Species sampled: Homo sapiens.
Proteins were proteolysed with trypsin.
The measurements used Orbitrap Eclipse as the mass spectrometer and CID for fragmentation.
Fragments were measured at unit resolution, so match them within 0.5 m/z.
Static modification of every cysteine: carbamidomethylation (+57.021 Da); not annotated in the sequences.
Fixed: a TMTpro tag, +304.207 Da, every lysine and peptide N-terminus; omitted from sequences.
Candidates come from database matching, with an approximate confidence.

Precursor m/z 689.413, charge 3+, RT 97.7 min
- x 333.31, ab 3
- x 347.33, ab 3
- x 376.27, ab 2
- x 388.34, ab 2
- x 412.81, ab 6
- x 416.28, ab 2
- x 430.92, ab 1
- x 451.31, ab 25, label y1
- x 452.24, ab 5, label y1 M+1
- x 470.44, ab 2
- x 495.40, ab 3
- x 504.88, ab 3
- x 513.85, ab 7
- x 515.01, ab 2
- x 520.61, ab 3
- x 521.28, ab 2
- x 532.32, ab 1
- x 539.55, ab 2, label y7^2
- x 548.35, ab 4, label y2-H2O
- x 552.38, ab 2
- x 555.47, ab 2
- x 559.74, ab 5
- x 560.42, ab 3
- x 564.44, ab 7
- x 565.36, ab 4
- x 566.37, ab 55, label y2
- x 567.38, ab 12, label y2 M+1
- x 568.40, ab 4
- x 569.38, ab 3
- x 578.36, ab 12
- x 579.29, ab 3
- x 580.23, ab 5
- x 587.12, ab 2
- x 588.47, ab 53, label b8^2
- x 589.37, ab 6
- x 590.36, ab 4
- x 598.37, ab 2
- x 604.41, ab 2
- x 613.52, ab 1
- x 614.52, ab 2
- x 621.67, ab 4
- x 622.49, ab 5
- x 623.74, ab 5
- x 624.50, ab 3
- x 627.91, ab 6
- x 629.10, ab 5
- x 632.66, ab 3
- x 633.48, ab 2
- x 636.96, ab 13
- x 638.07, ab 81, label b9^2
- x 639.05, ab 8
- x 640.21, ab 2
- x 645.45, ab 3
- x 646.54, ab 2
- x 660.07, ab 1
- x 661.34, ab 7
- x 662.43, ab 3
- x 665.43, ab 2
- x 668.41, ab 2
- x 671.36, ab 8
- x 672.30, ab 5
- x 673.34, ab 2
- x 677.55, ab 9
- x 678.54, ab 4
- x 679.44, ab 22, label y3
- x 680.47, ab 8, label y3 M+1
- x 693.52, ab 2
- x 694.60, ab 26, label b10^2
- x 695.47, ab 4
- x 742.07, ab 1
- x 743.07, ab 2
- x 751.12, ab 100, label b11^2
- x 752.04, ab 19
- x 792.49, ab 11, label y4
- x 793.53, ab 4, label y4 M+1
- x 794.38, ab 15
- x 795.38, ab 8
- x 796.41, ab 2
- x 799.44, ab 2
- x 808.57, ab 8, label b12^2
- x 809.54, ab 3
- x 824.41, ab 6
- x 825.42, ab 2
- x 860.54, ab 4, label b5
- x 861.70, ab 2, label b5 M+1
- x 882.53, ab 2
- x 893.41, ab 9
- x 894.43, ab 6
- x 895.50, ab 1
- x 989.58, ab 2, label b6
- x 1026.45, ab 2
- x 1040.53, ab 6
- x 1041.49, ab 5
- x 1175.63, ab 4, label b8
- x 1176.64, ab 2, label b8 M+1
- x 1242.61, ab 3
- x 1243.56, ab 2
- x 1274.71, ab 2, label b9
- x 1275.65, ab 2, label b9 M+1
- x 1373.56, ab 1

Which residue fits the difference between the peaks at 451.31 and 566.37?
Difference 115.06, in line with aspartate (D) (residue mass 115.03).

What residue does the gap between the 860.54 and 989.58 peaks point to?
Spacing 129.04 -> glutamate (E), residue mass 129.04.

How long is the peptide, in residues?
It contains 13 residues.

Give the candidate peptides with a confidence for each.
ILTDIEEGVLIDK
Estimated confidence: very strong
Other contenders: -

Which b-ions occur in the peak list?
b5, b6, b8, b9, b10, b11 and b12.

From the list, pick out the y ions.
y1, y2, y3, y4 and y7.

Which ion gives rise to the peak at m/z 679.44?
m/z 679.44 represents y3, namely the last 3 residues (IDK), charge 1+.